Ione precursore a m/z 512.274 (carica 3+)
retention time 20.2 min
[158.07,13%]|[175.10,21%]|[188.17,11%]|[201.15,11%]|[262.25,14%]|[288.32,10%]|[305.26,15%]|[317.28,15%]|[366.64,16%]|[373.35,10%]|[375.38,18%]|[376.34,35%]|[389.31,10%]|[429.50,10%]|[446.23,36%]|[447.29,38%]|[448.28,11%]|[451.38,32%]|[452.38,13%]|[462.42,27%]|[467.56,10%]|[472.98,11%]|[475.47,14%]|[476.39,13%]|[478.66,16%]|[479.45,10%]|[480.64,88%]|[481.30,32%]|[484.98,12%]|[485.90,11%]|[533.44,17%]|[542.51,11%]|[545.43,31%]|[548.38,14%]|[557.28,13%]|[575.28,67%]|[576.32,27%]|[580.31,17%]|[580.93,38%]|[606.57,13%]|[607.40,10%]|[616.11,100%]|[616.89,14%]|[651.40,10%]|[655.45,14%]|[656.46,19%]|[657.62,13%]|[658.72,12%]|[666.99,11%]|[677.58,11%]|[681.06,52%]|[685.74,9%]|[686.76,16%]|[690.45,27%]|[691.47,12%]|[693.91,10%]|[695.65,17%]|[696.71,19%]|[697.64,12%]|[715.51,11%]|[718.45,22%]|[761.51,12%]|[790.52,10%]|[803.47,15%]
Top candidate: [iTRAQ8plex]-AAERIDEAAER (99%)
Modified residues: an iTRAQ 8-plex tag on the N-terminus
Molecular formula: C56[13C]7H107N20[15N]O23
Monoisotopic mass: 1533.8054 Da
Share of listed intensity explained: 46%
Cleavages seen: 8 of 10
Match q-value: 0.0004
Protein match: Xaa-Arg dipeptidase (Pm20d2, D4AAB5)
Precursor neutral mass: 1533.800 Da
Order taken from the database: E3-R4, I5-D6
Peaks accounted for: 616.11 [b9^2], 480.64 [b6^2 or y8^2], 575.28 [y5], 681.06 [b10^2], 447.29 [b2], 580.93 [b8^2], 446.23 [y4], 376.34 [b1], 545.43 [b7^2], 175.10 [y1], 580.31 [y10^2], 803.47 [y7], 548.38 [a3], 158.07 [y1-17], 448.28 [b2 isotope], 288.32 [y5^2]

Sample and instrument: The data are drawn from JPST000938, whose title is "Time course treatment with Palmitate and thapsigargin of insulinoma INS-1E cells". This sample is of Rattus rattus origin. Sample details: material: INS-1E insulinoma cells; strain: INS-1E. The digestion used trypsin. Instrument and fragmentation method: LTQ Orbitrap Velos, CID. Fragment tolerance: 0.5 m/z.